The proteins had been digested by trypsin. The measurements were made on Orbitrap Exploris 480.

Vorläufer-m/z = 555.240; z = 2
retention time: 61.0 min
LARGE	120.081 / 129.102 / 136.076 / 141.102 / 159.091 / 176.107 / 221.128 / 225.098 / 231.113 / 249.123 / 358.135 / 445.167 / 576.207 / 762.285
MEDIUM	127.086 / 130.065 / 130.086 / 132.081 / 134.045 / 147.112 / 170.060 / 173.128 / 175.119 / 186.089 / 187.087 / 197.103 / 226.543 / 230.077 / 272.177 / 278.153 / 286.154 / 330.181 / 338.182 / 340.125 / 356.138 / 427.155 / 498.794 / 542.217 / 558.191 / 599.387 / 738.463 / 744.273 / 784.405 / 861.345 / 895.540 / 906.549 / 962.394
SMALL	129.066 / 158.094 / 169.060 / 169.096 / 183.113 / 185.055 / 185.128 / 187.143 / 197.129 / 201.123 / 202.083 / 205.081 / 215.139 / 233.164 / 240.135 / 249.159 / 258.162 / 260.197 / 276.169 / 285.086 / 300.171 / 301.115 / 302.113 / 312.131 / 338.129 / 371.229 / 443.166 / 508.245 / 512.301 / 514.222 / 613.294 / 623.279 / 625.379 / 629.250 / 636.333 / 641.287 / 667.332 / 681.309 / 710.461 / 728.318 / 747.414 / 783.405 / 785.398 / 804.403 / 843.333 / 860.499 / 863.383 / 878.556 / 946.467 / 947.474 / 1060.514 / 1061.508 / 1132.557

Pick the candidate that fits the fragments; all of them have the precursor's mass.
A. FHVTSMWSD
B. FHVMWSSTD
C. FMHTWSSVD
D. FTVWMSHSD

FTVWMSHSD, labeled D. Ion matches (b and y): 2 for A, 2 for B, 2 for C and 7 for D.

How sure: very high
Ions assigned:
134.045  y1
358.135  y3
445.167  y4
576.207  y5
762.285  y6
962.394  y8
249.123  b2
340.125  y3-H2O
427.155  y4-H2O
558.191  y5-H2O
744.273  y6-H2O
231.113  b2-H2O
330.181  b3-H2O
221.128  a2
173.128  int. TV-CO
183.113  int. TV-H2O
197.103  int. SH-CO
201.123  int. TV
225.098  int. SH
258.162  int. VW-CO
286.154  int. VW
312.131  int. SHS
338.129  int. MSH-H2O
356.138  int. MSH
542.217  int. WMSH
120.081  F immonium
159.091  W immonium